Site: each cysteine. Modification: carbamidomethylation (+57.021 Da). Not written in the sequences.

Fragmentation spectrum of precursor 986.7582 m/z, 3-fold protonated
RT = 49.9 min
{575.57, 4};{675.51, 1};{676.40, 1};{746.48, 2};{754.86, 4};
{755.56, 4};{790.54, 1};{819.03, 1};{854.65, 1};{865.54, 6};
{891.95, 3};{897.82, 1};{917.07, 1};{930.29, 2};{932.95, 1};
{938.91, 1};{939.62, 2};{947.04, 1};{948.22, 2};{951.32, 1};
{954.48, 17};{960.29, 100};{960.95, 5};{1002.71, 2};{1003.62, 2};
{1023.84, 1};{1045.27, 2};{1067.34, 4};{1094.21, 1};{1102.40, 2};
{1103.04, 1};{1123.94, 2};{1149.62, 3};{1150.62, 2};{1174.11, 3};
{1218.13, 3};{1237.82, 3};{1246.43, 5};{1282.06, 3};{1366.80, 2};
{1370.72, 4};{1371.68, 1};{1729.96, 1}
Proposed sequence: none found

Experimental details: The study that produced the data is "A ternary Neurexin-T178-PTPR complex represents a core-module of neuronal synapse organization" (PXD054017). Organisms in this study: Mus musculus and Rattus norvegicus. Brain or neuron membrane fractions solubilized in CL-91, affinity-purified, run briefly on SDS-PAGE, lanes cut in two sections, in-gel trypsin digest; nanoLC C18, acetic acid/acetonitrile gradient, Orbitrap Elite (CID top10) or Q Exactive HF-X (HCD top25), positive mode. The peptides result from digestion with trypsin. Expect fragment mass errors of up to 0.5 m/z.